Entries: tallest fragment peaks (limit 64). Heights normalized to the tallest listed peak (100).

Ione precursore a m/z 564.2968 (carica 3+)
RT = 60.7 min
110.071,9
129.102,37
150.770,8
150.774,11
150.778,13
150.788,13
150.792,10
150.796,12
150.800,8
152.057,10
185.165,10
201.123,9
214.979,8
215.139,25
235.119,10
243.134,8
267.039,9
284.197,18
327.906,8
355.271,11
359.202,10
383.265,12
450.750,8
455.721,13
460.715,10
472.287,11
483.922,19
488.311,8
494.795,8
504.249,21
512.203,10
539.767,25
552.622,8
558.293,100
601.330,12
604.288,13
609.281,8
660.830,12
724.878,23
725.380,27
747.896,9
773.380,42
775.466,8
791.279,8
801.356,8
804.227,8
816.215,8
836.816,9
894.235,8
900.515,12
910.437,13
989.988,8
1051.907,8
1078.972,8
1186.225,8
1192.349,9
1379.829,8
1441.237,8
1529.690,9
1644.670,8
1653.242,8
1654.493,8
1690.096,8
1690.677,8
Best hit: EIKLEAPHGDELPSR (almost certain, 99%)
Modifications: none; Molecular formula: C73H119N21O25; Monoisotopic mass: 1689.8686 Da; Share of listed intensity explained: 47%; Bonds covered: 10 of 14; Organism: Chlamydomonas reinhardtii; Precursor neutral mass: 1689.869 Da; Order not shown by the fragments: E1-I2, G9-D10, P13-R15
Identified fragments: 359.202 y3 | 472.287 y4 | 601.330 y5 | 773.380 y7 | 910.437 y8 | 455.721 y8(2+) | 504.249 y9(2+) | 539.767 y10(2+) | 604.288 y11(2+) | 660.830 y12(2+) | 724.878 y13(2+) | 243.134 b2 | 450.750 b8-H2O(2+) | 215.139 a2 | 558.293 precursor-H2O(3+) | 235.119 PH internal | 355.271 IKL internal | 110.071 imm H | 725.380 y13(2+) 13C

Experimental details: Material from Chlamydomonas reinhardtii was analysed. Sample conditions: material: soluble secretome of mating gametes; extract: SDS-PAGE gel slice, tryptic digest. The protease used was trypsin. The instrument in this experiment was Orbitrap Fusion.